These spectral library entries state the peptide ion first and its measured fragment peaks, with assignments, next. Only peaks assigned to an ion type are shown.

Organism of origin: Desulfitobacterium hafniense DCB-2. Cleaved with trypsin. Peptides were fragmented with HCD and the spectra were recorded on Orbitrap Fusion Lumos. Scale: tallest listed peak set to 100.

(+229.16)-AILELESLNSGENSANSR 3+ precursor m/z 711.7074
102.055 = 11% (Imm-E)
175.120 = 13% (y1)
202.083 = 8% (int(NS))
230.171 = 18% (tag ion)
243.135 = 9% (int(LE))
262.152 = 6% (y2)
301.209 = 15% (b1)
359.169 = 5% (y3-NH3)
376.196 = 5% (y3)
386.298 = 5% (a2)
414.293 = 29% (b2)
447.233 = 7% (y4)
527.378 = 32% (b3)
534.265 = 10% (y5)
628.426 = 9% (a4)
648.309 = 21% (y6)
656.421 = 100% (b4)
769.505 = 38% (b5)
777.351 = 8% (y7)
834.373 = 26% (y8)
898.548 = 26% (b6)
921.405 = 23% (y9)
967.570 = 27% (b7-H2O)
985.581 = 18% (b7)
1017.436 = 5% (y10-H2O)
1018.424 = 16% (y10-NH3)
1035.448 = 31% (y10)
Est. probability: 0.99

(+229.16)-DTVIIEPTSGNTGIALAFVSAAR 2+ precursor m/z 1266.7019
158.093 = 4% (y1-NH3)
175.119 = 15% (y1)
230.171 = 17% (tag ion)
345.198 = 31% (b1)
404.226 = 6% (y4)
418.251 = 20% (a2)
428.237 = 4% (b2-H2O)
446.246 = 70% (b2)
503.293 = 5% (y5)
517.320 = 36% (a3)
527.306 = 7% (b3-H2O)
545.315 = 100% (b3)
630.405 = 19% (a4)
658.399 = 75% (b4)
721.401 = 5% (y7)
743.487 = 6% (a5)
771.483 = 31% (b5)
834.484 = 5% (y8)
900.526 = 30% (b6)
905.521 = 7% (y9)
1075.628 = 10% (y11)
1176.672 = 4% (y12)
1434.768 = 7% (y15)
1632.870 = 25% (y17)
1633.873 = 41% (y17 13C)
1744.900 = 4% (y18-NH3)
1761.914 = 5% (y18)
1762.919 = 10% (y18 13C)
Est. probability: 0.99